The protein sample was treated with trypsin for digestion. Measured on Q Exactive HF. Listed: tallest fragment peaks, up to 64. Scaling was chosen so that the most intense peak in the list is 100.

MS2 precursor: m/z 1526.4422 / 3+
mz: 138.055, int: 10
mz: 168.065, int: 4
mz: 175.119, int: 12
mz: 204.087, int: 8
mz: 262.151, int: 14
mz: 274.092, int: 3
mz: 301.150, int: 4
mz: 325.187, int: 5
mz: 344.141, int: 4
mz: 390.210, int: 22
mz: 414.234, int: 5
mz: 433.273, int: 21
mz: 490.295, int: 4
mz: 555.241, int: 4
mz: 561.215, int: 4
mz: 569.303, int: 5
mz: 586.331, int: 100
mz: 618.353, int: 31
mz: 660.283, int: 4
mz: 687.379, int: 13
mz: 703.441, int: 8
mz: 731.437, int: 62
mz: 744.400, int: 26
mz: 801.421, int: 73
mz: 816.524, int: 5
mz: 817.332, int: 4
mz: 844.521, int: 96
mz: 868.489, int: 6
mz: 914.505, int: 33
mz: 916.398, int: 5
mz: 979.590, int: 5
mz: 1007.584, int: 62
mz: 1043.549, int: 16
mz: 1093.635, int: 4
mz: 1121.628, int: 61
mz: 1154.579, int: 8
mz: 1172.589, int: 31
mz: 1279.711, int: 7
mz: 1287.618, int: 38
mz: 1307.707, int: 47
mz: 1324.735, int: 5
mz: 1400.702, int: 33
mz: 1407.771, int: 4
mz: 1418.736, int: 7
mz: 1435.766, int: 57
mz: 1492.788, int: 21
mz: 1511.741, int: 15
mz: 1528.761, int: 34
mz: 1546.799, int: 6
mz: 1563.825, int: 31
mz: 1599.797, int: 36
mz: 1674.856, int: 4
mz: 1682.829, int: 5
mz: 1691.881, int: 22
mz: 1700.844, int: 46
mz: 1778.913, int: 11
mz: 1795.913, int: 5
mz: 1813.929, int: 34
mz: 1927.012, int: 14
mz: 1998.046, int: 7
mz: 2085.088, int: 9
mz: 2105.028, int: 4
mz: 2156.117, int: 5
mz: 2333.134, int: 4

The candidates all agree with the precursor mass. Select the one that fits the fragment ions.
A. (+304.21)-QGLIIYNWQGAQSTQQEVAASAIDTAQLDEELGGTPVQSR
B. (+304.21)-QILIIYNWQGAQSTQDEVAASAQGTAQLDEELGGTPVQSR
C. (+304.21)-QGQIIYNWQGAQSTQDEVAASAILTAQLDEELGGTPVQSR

It is C, (+304.21)-QGQIIYNWQGAQSTQDEVAASAILTAQLDEELGGTPVQSR. Matching b and y ions: 17 for A, 16 for B and 33 for C.

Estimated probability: 0.99
Explained peaks: 175.12 [y1] | 262.15 [y2] | 301.15 [internal TAQ] | 325.19 [internal PVQ] | 390.21 [y3] | 414.23 [internal LTAQ] | 433.27 [b1] | 490.30 [b2] | 569.30 [y5-NH3] | 586.33 [y5] | 618.35 [b3] | 687.38 [y6] | 703.44 [a4] | 731.44 [b4] | 744.40 [y7] | 801.42 [y8] | 816.52 [a5] | 844.52 [b5] | 914.51 [y9] | 979.59 [a6] | 1007.58 [b6] | 1043.55 [y10] | 1093.64 [a7] | 1121.63 [b7] | 1154.58 [y11-H2O] | 1172.59 [y11] | 1279.71 [a8] | 1287.62 [y12] | 1307.71 [b8] | 1400.70 [y13] | 1407.77 [a9] | 1418.74 [b9-NH3] | 1435.77 [b9] | 1492.79 [b10] | 1511.74 [y14-NH3] | 1528.76 [y14] | 1546.80 [b11-NH3] | 1563.83 [b11] | 1599.80 [y15] | 1674.86 [b12-NH3] | 1682.83 [y16-H2O] | 1691.88 [b12] | 1700.84 [y16] | 1778.91 [b13] | 1795.91 [y17-H2O] | 1813.93 [y17] | 1927.01 [y18] | 1998.05 [y19] | 2085.09 [y20] | 2105.03 [b16-H2O] | 2156.12 [y21] | 2333.13 [b18-H2O]